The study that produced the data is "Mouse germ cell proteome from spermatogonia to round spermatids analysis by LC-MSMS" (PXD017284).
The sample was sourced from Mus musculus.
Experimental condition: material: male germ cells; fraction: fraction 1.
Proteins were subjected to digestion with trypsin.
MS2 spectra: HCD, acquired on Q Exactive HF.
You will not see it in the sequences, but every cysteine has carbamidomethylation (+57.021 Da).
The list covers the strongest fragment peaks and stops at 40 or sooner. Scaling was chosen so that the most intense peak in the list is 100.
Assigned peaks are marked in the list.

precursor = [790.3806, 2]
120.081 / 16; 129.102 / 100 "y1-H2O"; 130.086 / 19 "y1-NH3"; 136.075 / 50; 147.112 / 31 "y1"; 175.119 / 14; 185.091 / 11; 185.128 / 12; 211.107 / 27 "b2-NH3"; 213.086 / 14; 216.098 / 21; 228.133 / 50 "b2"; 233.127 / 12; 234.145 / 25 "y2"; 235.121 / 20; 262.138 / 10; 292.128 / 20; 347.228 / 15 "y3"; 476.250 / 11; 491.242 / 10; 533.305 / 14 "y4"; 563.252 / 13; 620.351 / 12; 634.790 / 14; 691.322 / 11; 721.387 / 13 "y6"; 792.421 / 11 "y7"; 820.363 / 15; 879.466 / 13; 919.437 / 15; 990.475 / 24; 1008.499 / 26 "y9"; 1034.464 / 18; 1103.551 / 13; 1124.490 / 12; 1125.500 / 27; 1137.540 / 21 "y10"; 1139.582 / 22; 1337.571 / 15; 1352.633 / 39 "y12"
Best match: VQSQESEATSWLSK
P(correct): 99%
Lower-ranked matches: none found
Modified residues: none
Theoretical neutral mass: 1578.7526 Da
Precursor mass error: -3.7 ppm
Backbone bonds with an ion: 9 of 13
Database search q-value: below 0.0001
Source protein: Synaptojanin-1 (Synj1, Q8CHC4)
Species: Mus musculus
Observed mass: 1578.747 Da
Stretches of unproven order: V1-Q2, S3-Q4, S6-E7, T9-S10